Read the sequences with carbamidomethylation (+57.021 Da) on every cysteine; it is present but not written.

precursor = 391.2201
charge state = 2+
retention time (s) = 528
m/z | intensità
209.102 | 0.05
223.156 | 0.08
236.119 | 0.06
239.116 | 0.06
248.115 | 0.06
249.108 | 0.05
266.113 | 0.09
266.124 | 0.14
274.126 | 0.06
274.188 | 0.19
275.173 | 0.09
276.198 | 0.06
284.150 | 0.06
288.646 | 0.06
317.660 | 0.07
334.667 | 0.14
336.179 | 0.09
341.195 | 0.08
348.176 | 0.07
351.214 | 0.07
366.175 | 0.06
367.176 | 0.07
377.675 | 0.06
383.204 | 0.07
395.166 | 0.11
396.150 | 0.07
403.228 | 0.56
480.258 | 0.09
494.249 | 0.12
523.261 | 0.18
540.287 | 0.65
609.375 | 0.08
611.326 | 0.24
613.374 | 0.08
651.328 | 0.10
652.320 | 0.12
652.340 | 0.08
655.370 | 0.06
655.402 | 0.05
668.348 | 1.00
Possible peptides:
* IGAHEVR - 0.99
Modified residues: none
Chemical formula: C33H56N12O10
Monoisotopic mass: 780.4242 Da
Mass error: +1.8 ppm
Intensity explained: 60%
Cleavages seen: 5 of 6
Taxon: Caulobacter vibrioides
Neutral mass: 780.426 Da
Peak labels: 274.188 -> y2 +VR, 403.228 -> y3 +E, 540.287 -> y4 +H, 611.326 -> y5 +A, 668.348 -> y6 +G, 523.261 -> y4-NH3, 651.328 -> y6-NH3, 209.102 -> int AH, 266.124 -> int GAH, 366.175 -> int HEV, 395.166 -> int GAHE

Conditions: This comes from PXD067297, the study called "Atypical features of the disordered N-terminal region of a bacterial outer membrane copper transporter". Source species: Caulobacter vibrioides NA1000. Recorded for this sample: strain: NA1000; medium: PYE. The proteins were cleaved with trypsin. Data were collected on timsTOF Pro.